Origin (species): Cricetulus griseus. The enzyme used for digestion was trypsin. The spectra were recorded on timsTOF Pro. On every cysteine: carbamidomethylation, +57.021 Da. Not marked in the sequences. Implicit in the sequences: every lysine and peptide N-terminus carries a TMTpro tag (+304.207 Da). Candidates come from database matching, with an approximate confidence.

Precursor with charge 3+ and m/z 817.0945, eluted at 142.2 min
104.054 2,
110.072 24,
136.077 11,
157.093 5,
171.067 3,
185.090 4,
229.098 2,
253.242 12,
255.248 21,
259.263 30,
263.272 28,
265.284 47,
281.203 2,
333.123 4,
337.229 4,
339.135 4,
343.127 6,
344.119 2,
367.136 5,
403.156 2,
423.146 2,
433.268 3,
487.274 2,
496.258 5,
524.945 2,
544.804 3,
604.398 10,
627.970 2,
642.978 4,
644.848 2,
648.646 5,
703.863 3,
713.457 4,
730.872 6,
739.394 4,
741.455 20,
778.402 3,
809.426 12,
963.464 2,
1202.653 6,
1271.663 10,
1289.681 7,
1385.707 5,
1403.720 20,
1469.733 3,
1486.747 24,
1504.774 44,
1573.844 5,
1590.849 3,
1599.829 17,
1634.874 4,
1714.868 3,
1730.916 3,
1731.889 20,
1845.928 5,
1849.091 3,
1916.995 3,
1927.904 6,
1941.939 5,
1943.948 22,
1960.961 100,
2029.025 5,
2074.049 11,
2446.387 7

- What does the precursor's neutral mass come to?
  The expression (m/z − 1.00728) × 3 evaluates to 2448.262 Da.

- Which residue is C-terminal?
  L/I, that is, leucine or isoleucine.

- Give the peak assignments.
  b3+ (604.398), b4+ (741.455), b7++ (544.804), b8+ (1202.653), b9+ (1289.681), b10+ (1403.720), b11+ (1504.774), b12++ (809.426), b13+ (1731.889), b14+ (1845.928), b15+ (1960.961), b16+ (2074.049), y17-NH3+ (1927.904), b9-H2O+ (1271.663), b10-H2O+ (1385.707), b11-H2O+ (1486.747), b12-H2O+ (1599.829), b13-NH3+ (1714.868), b15-NH3+ (1943.948), a4+ (713.457), int PS (185.090), int NND (344.119), imm(M) (104.054), imm(H) (110.072), imm(Y) (136.077)

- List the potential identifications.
  #1 SIVHPSYNSNTLNNDIMLI, 0.99

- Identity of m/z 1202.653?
  It is b8+ at m/z 1202.653: the first 8 residues (SIVHPSYN), charge 1+.

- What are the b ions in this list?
  b3, b4, b7, b8, b9, b10, b11, b12, b13, b14, b15 and b16.